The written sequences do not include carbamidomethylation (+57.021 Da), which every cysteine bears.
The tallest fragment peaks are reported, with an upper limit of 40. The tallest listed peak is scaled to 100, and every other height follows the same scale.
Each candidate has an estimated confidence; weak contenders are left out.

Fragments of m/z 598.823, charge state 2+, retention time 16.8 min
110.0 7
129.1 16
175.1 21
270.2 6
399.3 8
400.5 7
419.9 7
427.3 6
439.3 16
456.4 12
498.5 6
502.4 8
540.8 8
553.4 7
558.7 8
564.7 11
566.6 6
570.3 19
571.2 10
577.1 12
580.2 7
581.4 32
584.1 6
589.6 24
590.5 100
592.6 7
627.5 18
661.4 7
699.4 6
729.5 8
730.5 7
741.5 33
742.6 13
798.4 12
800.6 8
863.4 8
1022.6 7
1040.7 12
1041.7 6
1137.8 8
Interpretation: RLEVENPPSR
Estimated confidence: very strong
Elemental formula: C50H85N17O17; Calculated monoisotopic mass: 1195.6309 Da; Explained intensity: 46%; Species: Toxoplasma gondii
Labelled peaks:
110.0 7 n/a
129.1 16 a1
175.1 21 y1
270.2 6 b2
399.3 8 b3
400.5 7 n/a
419.9 7 b7^2+
427.3 6 n/a
439.3 16 y4-17
456.4 12 y4
498.5 6 b4
502.4 8 n/a
540.8 8 n/a
553.4 7 y5-17
558.7 8 n/a
564.7 11 n/a
566.6 6 n/a
570.3 19 y5
571.2 10 n/a
577.1 12 n/a
580.2 7 n/a
581.4 32 n/a
584.1 6 n/a
589.6 24 precursor-18^2+
590.5 100 n/a
592.6 7 n/a
627.5 18 b5
661.4 7 n/a
699.4 6 y6
729.5 8 n/a
730.5 7 n/a
741.5 33 b6
742.6 13 b6 iso1
798.4 12 y7
800.6 8 n/a
863.4 8 n/a
1022.6 7 n/a
1040.7 12 y9
1041.7 6 y9 iso1
1137.8 8 n/a

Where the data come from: The sample under study is from Toxoplasma gondii. The peptides come from proteins digested with trypsin. The mass spectrometer was Orbitrap Eclipse. MS2 resolution: low (0.5 m/z tolerance).